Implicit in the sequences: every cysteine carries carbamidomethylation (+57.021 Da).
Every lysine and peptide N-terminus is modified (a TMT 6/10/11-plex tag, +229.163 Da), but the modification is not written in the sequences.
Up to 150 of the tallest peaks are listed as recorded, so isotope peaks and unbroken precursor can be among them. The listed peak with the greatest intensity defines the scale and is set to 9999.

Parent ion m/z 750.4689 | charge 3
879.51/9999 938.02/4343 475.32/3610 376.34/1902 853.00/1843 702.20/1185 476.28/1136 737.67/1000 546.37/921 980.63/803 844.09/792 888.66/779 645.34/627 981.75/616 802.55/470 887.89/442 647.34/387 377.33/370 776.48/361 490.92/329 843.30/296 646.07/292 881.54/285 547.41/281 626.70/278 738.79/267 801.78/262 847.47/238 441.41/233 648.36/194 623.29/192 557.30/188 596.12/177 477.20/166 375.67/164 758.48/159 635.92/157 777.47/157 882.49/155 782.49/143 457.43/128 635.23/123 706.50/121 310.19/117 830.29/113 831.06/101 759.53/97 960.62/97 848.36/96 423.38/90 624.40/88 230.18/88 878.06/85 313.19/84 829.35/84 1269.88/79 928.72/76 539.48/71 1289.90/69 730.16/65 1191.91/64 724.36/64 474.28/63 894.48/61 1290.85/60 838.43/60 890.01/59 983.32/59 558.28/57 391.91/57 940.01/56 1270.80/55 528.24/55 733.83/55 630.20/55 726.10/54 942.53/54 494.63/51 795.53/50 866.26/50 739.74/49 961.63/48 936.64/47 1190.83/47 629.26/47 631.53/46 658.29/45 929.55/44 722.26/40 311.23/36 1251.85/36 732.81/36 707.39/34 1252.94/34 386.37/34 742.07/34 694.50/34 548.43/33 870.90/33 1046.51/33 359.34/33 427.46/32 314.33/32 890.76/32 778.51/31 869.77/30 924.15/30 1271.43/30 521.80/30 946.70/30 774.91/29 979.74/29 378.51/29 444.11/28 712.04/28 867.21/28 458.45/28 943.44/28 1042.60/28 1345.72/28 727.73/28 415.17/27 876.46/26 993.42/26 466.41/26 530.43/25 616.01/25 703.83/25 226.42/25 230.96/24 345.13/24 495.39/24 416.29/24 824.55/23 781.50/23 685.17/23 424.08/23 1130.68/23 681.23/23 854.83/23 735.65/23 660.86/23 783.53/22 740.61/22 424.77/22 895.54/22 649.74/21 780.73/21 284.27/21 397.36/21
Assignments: y(1) at 376.34; y(1) isotope at 377.33; b(6)++ at 441.41; y(2) at 475.32; y(2) isotope at 476.28; b(7)++ at 490.92; y(3) at 546.37; y(3) isotope at 547.41; b(10)++ at 645.34; y(4) at 647.34; y(4) isotope at 648.36; b(11)++ at 702.20; b(12)++ at 737.67; y(5) at 776.48; y(5) isotope at 777.47; y(6) at 847.47; y(6) isotope at 848.36; b(14)++ at 853.00; b(15)-H2O++ at 879.51; b(6) at 881.54; b(6) isotope at 882.49; b(15)++ at 887.89; b(16)++ at 938.02; b(7) at 980.63; b(7) isotope at 981.75
Putative peptide: DVLPQVVPIVLAETAVK (very strong, 99%)
Calculated monoisotopic mass: 2248.3812 Da
Intensity explained: 76%
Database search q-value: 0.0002
Protein match: Cullin-associated NEDD8-dissociated protein 1 (PAPYR_1660, A0ABQ8UUC3)
Position in protein: 1114-1130
Species: Paratrimastix pyriformis
Observed mass: 2248.385 Da
Stretches of unproven order: D1-V6, P8-V10

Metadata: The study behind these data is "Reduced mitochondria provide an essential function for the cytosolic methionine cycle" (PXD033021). The sample comes from Paratrimastix pyriformis. Experimental condition: material: cells; tmt channels: differential centrifugation subcellular fractions (LOPIT). Digestion: trypsin. MS/MS on Orbitrap Fusion, fragmentation by CID. MS2 resolution: low (0.5 m/z tolerance).